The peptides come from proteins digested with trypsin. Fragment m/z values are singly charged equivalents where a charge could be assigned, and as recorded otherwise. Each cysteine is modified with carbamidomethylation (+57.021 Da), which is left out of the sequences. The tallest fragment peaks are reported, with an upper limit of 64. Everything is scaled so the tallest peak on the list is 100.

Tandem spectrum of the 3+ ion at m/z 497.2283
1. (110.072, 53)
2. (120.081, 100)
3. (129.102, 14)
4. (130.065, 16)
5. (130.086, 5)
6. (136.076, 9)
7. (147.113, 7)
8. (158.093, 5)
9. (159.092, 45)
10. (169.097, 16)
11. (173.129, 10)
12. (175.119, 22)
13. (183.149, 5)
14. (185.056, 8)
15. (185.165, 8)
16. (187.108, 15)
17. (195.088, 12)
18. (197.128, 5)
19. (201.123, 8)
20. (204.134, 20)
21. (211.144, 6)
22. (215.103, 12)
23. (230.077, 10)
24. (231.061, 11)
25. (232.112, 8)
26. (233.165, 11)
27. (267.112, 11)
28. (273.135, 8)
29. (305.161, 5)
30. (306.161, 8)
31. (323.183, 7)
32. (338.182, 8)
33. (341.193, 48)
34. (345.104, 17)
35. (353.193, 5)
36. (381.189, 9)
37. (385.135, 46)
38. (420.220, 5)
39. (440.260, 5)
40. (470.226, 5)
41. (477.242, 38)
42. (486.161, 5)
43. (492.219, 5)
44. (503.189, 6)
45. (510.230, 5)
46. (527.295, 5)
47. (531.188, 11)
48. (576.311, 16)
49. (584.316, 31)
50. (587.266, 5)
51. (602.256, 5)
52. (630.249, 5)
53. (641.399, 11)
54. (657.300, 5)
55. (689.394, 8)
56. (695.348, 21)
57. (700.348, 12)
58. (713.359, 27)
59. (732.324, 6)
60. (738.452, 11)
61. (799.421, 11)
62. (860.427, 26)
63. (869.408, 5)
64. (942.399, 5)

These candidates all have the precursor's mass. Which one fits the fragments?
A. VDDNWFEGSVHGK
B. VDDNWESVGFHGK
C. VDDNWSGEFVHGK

A
Matched b and y ions stand at 10 for A, 6 for B and 7 for C.

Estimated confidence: 0.99
Fragment assignments: 110.072 -> imm(H), 120.081 -> imm(F), 129.102 -> y1-18, 130.086 -> y1-17, 147.113 -> y1, 159.092 -> imm(W), 187.108 -> a2, 195.088 -> internal HG, 204.134 -> y2, 215.103 -> b2, 230.077 -> internal DN, 231.061 -> internal DD, 323.183 -> y3-18, 341.193 -> y3, 345.104 -> internal DDN, 381.189 -> internal GSVH, 440.260 -> y4, 527.295 -> y5, 584.316 -> y6, 602.256 -> a5, 630.249 -> b5, 695.348 -> y7-18, 713.359 -> y7, 860.427 -> y8